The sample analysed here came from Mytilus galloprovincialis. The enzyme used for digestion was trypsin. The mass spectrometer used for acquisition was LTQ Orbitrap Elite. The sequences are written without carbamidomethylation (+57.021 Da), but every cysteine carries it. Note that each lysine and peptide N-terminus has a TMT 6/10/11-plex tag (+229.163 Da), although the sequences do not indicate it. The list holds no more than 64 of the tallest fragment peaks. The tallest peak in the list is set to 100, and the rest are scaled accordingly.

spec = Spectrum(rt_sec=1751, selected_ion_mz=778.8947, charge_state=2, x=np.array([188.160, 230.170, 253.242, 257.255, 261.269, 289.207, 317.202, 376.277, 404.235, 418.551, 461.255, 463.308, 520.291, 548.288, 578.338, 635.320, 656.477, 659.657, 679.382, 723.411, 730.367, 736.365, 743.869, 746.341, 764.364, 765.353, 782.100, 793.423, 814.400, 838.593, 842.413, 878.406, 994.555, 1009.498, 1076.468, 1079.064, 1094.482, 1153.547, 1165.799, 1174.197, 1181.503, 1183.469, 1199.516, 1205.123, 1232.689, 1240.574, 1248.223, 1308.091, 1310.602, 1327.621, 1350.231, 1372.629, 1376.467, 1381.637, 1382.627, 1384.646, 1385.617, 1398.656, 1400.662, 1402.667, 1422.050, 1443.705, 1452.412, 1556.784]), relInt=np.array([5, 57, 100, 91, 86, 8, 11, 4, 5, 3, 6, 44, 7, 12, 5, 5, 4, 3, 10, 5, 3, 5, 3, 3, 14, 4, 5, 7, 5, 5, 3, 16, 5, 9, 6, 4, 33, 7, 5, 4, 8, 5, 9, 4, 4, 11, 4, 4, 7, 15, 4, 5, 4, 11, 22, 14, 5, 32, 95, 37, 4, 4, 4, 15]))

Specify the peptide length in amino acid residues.
It has 11 residues.

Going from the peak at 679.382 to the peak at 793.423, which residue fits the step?
With a residue mass of 114.043, asparagine (N) matches the gap of 114.041.

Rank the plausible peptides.
- SSGSSENTDSK 0.99

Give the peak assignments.
y1 376.277, y2 463.308, y3 578.338, y4 679.382, y5 793.423, y7 1009.498, y9 1153.547, y10 1240.574, b1 317.202, b2 404.235, b3 461.255, b4 548.288, b5 635.320, b6 764.364, b7 878.406, b9 1094.482, b10 1181.503, b6-H2O 746.341, b9-H2O 1076.468, a1 289.207, a4 520.291, a6 736.365, p 1556.784, cleaved tag 230.170

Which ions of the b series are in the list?
b1, b2, b3, b4, b5, b6, b7, b9 and b10.

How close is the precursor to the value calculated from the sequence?
We calculate m/z 778.8938, so the error is +1.1 ppm.